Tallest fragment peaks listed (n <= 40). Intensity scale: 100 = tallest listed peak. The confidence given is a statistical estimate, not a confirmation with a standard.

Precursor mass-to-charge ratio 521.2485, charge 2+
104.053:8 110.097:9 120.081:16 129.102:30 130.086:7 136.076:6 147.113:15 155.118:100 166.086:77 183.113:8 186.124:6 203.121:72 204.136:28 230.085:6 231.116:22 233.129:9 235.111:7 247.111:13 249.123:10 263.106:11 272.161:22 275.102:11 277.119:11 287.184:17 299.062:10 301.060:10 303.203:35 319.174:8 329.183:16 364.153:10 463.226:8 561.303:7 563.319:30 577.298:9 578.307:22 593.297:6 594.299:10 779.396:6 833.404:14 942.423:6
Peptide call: VM[+31.9898]TDPYVGK
Reliability: highly likely, 90%
Chemical formula: C45H72N10O16S; Bonds covered: 7 of 8; Protein: Elongation factor G (fusA, P80868); Neutral mass: 1040.482 Da
Marked peaks:
104.053 8 Imm-M
110.097 9 ?
120.081 16 ?
129.102 30 y1-H2O
130.086 7 y1-NH3
136.076 6 Imm-Y
147.113 15 y1
155.118 100 ?
166.086 77 ?
183.113 8 ?
186.124 6 y2-H2O
203.121 72 ?
204.136 28 y2
230.085 6 ?
231.116 22 ?
233.129 9 ?
235.111 7 a2
247.111 13 ?
249.123 10 ?
263.106 11 b2
272.161 22 ?
275.102 11 ?
277.119 11 ?
287.184 17 ?
299.062 10 ?
301.060 10 ?
303.203 35 y3
319.174 8 ?
329.183 16 ?
364.153 10 b3
463.226 8 ?
561.303 7 ?
563.319 30 y5
577.298 9 ?
578.307 22 ?
593.297 6 ?
594.299 10 ?
779.396 6 y7
833.404 14 ?
942.423 6 y8

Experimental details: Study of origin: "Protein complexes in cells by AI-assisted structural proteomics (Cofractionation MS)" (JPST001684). This one is from Bacillus subtilis subsp. subtilis str. 168. Sample conditions: strain: 168. Digestion was done with trypsin. Analysis was carried out on Q Exactive.